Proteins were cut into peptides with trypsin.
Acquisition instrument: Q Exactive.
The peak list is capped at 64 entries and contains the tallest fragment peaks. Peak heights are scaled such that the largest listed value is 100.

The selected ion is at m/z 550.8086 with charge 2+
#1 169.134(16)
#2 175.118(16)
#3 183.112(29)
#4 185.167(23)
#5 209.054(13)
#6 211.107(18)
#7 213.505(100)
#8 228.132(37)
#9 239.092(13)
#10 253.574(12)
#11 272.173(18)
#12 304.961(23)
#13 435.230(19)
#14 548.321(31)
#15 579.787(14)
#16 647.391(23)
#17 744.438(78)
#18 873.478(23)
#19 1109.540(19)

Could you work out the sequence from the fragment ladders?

The neutral mass calculated from the precursor m/z 550.8086 and charge 2+ is 1099.603 Da.

y series, read from the C-terminus, starting from water plus a proton (19.018):
y1 175.118: +156.100 = R
y2 272.173: +97.055 = P
y3 435.230: +163.057 = Y
y4 548.321: +113.091 = L/I
y5 647.391: +99.070 = V
y6 744.438: +97.047 = P
y7 873.478: +129.040 = E
The whole peptide (MH+) lies 227.13 above the last y ion, matching perhaps A + R, or L/I + N, or Q + V (order unknown)

So far the sequence reads <gap 227.13>EPVLYPR, with masses in place of the unread parts. L is written for L/I.

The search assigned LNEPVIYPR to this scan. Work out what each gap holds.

227.13 = LN (calculated 227.127)
The peptide's calculated mass is 1099.603 Da.

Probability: 0.99
Interpreted peaks:
mz,ion
175.12,y1
272.17,y2
435.23,y3
548.32,y4
647.39,y5
744.44,y6
873.48,y7
228.13,b2
211.11,b2-NH3